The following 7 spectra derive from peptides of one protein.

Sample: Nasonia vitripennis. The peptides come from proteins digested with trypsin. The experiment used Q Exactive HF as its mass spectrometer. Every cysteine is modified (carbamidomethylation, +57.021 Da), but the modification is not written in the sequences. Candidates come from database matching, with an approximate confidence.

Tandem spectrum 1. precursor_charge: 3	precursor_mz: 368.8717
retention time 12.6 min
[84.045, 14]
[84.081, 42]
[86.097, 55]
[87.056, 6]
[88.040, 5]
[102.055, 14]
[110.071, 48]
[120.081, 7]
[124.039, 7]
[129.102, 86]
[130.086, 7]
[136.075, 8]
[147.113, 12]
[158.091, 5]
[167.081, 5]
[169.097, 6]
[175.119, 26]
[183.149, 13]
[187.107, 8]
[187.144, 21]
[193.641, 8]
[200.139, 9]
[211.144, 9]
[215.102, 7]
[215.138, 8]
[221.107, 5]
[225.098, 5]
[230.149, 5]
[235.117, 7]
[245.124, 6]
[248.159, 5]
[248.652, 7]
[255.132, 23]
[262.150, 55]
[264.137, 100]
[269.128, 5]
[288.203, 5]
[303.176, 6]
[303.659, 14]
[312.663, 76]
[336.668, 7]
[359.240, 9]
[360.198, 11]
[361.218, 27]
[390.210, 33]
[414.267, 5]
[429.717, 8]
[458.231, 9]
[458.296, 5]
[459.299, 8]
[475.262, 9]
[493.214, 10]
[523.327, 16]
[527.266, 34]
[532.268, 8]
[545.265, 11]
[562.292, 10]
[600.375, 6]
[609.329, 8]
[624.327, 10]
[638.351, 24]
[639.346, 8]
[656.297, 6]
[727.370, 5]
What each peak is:
y1 +R	175.119
y2 +S	262.150
y3 +V	361.218
y4 +N	475.262
y5 +S	562.292
b2 +AK	200.139
b4 +TL	414.267
y1-NH3	158.091
y2-NH3	245.124
y4-NH3	458.231
y5-NH3	545.265
imm E-H2O	84.045
imm K-NH3	84.081
imm L/I	86.097
imm N	87.056
imm E	102.055
Peptide: AKTLESNVSR
Reliability: very strong, 99%

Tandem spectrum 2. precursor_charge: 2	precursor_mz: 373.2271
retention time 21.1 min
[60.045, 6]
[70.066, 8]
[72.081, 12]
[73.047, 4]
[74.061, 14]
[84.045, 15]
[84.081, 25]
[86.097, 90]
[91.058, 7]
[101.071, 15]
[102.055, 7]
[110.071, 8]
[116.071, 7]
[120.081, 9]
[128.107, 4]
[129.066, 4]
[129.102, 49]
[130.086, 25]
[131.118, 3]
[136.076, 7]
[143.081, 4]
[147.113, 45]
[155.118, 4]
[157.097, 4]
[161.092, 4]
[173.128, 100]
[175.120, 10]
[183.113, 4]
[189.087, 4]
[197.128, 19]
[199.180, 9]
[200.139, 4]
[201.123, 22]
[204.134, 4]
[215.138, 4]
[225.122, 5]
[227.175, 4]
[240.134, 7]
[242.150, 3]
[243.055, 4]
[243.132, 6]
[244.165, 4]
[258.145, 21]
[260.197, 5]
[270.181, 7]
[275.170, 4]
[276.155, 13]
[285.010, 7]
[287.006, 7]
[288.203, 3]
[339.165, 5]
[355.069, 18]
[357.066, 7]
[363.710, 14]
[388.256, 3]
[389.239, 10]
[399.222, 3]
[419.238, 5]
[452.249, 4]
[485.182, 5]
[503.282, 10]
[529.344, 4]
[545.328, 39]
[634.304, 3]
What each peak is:
y1 +K	147.113
y2 +E	276.155
y3 +I	389.239
y5 +GV	545.328
b2 +TV	201.123
b3 +G	258.145
y1-H2O	129.102
y1-NH3	130.086
b2-H2O	183.113
b3-H2O	240.134
a1	74.061
a2	173.128
VG internal	157.097
IE-CO internal	215.138
IE-H2O internal	225.122
IE internal	243.132
GVI internal	270.181
GVIE internal	399.222
imm V	72.081
imm E-H2O	84.045
imm K-NH3	84.081
imm L/I	86.097
imm E	102.055
Peptide: TVGVIEK
Reliability: very strong, 99%

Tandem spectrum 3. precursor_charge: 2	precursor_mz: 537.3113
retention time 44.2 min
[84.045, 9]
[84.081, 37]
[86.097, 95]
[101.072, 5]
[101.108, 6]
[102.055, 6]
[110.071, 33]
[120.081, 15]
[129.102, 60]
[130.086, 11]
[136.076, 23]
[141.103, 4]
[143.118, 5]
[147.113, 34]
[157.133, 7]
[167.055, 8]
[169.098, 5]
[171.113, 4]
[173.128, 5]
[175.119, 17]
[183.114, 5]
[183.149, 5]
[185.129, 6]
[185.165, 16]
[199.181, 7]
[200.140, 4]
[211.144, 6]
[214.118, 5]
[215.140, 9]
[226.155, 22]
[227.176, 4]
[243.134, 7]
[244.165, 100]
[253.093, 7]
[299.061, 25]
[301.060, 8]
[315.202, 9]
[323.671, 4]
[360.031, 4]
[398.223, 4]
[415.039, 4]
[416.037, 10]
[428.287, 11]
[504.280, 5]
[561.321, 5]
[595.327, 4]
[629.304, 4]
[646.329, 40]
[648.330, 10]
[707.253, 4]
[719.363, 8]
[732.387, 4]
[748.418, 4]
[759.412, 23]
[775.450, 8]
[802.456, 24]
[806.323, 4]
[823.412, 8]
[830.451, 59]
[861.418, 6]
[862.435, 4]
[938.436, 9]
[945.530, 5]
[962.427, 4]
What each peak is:
y1 +K	147.113
y2 +P	244.165
y3 +A	315.202
y4 +L	428.287
b5	646.329
b5++	323.671
b6 +L	759.412
b7 +A	830.451
y1-H2O	129.102
y1-NH3	130.086
y2-H2O	226.155
b5-NH3	629.304
a7	802.456
AP-CO internal	141.103
LA-CO internal	157.133
AP internal	169.098
LA internal	185.129
imm K-NH3	84.081
imm L/I	86.097
imm K	101.108
imm F	120.081
Peptide: RFNIDLAPK
Reliability: very strong, 98%

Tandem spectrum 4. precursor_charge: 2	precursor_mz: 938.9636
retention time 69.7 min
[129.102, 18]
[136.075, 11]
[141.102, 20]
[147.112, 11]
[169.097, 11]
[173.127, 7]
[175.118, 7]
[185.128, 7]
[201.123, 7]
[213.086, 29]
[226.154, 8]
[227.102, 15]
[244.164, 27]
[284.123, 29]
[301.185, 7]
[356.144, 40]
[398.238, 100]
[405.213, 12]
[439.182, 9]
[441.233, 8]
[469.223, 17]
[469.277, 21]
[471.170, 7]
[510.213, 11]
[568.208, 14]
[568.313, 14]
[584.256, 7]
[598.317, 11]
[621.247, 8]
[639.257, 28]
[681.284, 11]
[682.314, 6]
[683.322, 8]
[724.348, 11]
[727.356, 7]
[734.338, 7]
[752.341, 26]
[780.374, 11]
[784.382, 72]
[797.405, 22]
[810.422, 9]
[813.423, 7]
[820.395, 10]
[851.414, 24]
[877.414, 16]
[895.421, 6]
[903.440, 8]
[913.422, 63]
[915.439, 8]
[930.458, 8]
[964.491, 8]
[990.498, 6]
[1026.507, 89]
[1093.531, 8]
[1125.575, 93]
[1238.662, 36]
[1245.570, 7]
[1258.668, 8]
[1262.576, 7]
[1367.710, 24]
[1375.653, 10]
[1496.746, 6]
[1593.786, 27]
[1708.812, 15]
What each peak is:
y1 +K	147.112
y2 +P	244.164
y3 +G	301.185
y4 +P	398.238
y5 +A	469.277
y6 +E	598.317
y7 +E	727.356
y8 +G	784.382
y9 +E	913.422
y10 +L	1026.507
y11 +V	1125.575
y12 +I	1238.662
y13 +E	1367.710
y14 +E	1496.746
y15 +P	1593.786
y15++	797.405
y16 +D	1708.812
y17++ +P	903.440
b2 +AP	169.097
b3 +D	284.123
b5 +PE	510.213
b6 +E	639.257
b7 +I	752.341
b8 +V	851.414
b9 +L	964.491
b10 +E	1093.531
y1-H2O	129.102
y2-H2O	226.154
y9-H2O	895.421
b6-H2O	621.247
b7-H2O	734.338
a2	141.102
a7	724.348
precursor-NH3++	930.458
PD internal	213.086
PE internal	227.102
PEE internal	356.144
PDPE internal	439.182
DPEE internal	471.170
Peptide: APDPEEIVLEGEEAPGPK
Reliability: very strong, 99%

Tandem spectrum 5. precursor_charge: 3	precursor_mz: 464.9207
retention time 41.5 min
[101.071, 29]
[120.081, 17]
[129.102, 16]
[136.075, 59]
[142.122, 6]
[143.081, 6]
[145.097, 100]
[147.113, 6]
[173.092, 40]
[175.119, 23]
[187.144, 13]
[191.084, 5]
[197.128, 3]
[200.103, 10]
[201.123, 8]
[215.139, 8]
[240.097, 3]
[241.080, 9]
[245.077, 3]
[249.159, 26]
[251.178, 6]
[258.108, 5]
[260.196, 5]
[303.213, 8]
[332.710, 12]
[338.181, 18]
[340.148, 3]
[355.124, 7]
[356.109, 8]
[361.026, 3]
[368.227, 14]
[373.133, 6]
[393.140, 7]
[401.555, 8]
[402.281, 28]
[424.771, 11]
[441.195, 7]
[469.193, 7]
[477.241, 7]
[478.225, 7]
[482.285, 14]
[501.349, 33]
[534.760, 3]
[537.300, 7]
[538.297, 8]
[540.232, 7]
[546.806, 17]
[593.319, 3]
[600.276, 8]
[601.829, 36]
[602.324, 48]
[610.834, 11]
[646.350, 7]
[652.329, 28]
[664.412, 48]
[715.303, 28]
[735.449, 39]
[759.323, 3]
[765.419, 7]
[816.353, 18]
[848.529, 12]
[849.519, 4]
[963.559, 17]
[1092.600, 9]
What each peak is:
y1 +R	175.119
y2 +K	303.213
y3 +V	402.281
y4 +V	501.349
y4++	251.178
y5 +Y	664.412
y5++	332.710
y6 +A	735.449
y6++	368.227
y7 +L	848.529
y7++	424.771
y8 +D	963.559
y8++	482.285
y9 +E	1092.600
y9++	546.806
y10++ +Q	610.834
y11++ +A	646.350
b2 +TA	173.092
y9-NH3++	538.297
y10-H2O++	601.829
y10-NH3++	602.324
a2	145.097
AQ internal	200.103
QE-H2O internal	240.097
ED internal	245.077
QE internal	258.108
QED-H2O internal	355.124
QED internal	373.133
imm Q	101.071
imm Y	136.075
Peptide: TAQEDLAYVVKR
Reliability: very strong, 99%

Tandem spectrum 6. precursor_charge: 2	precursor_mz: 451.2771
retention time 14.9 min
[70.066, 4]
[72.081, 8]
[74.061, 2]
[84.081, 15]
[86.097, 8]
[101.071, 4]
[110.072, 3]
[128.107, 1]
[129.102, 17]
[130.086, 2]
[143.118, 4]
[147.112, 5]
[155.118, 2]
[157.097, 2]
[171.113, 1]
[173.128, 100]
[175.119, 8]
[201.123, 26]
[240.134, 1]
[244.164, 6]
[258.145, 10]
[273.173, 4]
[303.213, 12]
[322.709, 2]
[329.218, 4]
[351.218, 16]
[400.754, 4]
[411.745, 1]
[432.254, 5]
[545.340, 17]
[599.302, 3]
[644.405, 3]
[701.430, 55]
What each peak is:
y1 +R	175.119
y2 +K	303.213
y3 +E	432.254
y4 +I	545.340
y4++	273.173
y5 +V	644.405
y5++	322.709
y6 +G	701.430
y6++	351.218
y7++ +V	400.754
b2 +TV	201.123
b3 +G	258.145
b3-H2O	240.134
a1	74.061
a2	173.128
VG-CO internal	129.102
VG internal	157.097
imm V	72.081
imm K-NH3	84.081
imm L/I	86.097
Peptide: TVGVIEKR
Reliability: very strong, 99%

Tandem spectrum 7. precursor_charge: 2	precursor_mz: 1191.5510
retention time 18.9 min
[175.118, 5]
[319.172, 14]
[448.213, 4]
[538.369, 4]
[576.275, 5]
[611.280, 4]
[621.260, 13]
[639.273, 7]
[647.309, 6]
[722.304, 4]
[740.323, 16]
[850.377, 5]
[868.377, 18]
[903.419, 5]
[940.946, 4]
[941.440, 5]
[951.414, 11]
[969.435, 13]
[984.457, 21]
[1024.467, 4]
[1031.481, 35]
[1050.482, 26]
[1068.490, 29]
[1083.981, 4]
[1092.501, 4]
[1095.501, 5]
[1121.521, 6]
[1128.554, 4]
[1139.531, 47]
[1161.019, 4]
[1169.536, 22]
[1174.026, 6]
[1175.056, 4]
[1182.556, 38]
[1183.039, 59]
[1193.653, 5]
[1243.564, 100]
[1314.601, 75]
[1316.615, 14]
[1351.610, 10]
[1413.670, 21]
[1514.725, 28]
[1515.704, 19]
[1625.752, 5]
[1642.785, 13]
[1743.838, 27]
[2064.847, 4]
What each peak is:
y1 +R	175.118
y3 +GS	319.172
y4 +E	448.213
y5 +Q	576.275
y6 +A	647.309
y8 +QQ	903.419
y9 +Q	1031.481
y11 +PD	1243.564
y12 +A	1314.601
y13 +V	1413.670
y14 +T	1514.725
y15 +Q	1642.785
y16 +T	1743.838
y17++ +H	940.946
y18++ +S	984.457
y20++ +TD	1092.501
b6	639.273
b7 +T	740.323
b8 +Q	868.377
b9 +T	969.435
b10 +V	1068.490
b11 +A	1139.531
b13 +PD	1351.610
y15-NH3	1625.752
y20-NH3++	1083.981
b6-H2O	621.260
b7-H2O	722.304
b8-H2O	850.377
b9-H2O	951.414
b10-H2O	1050.482
b11-H2O	1121.521
b21-H2O++	1095.501
a6	611.280
precursor-H2O++	1182.556
precursor-NH3++	1183.039
y17++ isotope	941.440
Peptide: TPTDSHTQTVAPDQQQAQEGSR
Reliability: very strong, 99%

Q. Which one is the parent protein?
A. Rab proteins geranylgeranyltransferase component A (100116455, A0A7M7G2A1).

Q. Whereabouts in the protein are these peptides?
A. RFNIDLAPK (155-163), TVGVIEK (215-221), TVGVIEKR (215-222), TAQEDLAYVVKR (439-450), AKTLESNVSR (454-463), TPTDSHTQTVAPDQQQAQEGSR (464-485), APDPEEIVLEGEEAPGPK (558-575).

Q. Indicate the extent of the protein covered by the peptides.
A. Sequence coverage: 79/597 residues, 13%.